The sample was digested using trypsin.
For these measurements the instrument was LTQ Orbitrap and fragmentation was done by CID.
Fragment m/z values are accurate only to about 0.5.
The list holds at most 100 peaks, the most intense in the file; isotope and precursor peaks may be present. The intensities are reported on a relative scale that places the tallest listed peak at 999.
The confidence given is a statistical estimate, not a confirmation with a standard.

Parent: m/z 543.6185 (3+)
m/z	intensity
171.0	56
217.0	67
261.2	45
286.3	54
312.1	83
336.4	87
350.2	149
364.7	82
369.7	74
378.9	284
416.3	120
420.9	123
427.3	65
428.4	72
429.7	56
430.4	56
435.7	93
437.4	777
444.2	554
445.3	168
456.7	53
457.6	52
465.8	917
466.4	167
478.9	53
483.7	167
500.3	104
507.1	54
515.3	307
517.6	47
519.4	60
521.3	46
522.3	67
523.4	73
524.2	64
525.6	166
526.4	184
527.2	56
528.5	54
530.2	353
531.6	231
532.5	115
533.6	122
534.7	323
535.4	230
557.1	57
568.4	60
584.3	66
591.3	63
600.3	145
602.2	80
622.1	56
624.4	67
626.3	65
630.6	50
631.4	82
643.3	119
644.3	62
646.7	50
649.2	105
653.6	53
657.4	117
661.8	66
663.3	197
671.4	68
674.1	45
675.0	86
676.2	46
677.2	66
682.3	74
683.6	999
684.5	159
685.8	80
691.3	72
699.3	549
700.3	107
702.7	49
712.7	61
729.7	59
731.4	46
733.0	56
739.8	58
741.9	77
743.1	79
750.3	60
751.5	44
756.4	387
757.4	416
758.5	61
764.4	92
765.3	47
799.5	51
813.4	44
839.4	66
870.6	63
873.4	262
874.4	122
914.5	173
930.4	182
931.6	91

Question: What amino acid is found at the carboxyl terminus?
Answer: Residue: lysine (K).

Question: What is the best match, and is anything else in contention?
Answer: ARSEVGVGPINWDTK
Estimated confidence: 0.99

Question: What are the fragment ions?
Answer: 663.3 [y5] | 873.4 [y7] | 437.4 [y7^2+] | 930.4 [y8] | 465.8 [y8^2+] | 515.3 [y9^2+] | 444.2 [b4] | 600.3 [b6] | 699.3 [b7] | 350.2 [b7^2+] | 756.4 [b8] | 378.9 [b8^2+] | 483.7 [b10^2+] | 445.3 [b4 isotope] | 700.3 [b7 isotope] | 874.4 [y7 isotope] | 931.6 [y8 isotope]

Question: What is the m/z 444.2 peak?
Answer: m/z 444.2 = b4; the first 4 residues (ARSE), charge 1+.